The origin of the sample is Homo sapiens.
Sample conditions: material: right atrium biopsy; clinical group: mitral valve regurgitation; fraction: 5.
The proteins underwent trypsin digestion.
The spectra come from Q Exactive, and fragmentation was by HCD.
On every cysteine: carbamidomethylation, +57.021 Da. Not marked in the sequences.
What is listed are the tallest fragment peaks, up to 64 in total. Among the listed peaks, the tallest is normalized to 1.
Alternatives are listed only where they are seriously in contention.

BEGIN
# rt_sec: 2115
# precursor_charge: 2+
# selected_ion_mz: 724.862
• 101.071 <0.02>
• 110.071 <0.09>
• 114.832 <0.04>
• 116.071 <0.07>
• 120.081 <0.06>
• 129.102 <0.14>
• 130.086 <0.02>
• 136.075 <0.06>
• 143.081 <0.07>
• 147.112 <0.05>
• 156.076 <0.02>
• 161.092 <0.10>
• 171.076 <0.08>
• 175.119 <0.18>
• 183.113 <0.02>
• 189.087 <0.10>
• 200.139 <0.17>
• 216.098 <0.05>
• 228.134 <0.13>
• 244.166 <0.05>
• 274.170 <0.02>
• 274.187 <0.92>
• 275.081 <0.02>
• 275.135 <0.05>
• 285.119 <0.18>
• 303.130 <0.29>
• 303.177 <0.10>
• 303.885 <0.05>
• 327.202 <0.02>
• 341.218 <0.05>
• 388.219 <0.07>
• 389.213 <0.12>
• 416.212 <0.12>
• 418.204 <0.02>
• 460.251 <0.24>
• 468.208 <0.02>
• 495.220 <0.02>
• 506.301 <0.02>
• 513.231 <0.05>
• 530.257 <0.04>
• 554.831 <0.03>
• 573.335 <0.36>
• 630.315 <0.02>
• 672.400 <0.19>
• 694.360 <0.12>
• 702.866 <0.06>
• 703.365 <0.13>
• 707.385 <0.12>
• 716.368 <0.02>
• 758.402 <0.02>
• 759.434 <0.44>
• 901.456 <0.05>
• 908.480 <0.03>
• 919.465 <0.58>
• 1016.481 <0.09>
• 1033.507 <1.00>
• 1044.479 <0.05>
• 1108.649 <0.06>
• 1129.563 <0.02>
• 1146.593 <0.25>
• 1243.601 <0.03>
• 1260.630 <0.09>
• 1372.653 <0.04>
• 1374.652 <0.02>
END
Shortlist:
1. STNLNCSVIADVR: near certain
Formula: C58H101N19O22S
Calculated mass: 1447.7089 Da
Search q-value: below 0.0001
From protein: Large ribosomal subunit protein mL53 (MRPL53, Q96EL3)
Organism: Homo sapiens
Precursor neutral mass: 1447.709 Da
Residues the ladder does not order: S1-T2
Annotation:
161.09  a(2)+
171.08  b(2)-H2O+
175.12  y(1)+
189.09  b(2)+
200.14  int NL-CO
216.10  int TN
228.13  int NL
274.19  y(2)+
275.08  int NC
275.14  a(3)+
285.12  b(3)-H2O+
303.13  b(3)+
388.22  a(4)+
389.21  y(3)+
416.21  b(4)+
460.25  y(4)+
513.23  b(5)-NH3+
530.26  b(5)+
573.34  y(5)+
672.40  y(6)+
759.43  y(7)+
901.46  y(8)-H2O+
919.47  y(8)+
1016.48  y(9)-NH3+
1033.51  y(9)+
1129.56  y(10)-NH3+
1146.59  y(10)+
1243.60  y(11)-NH3+
1260.63  y(11)+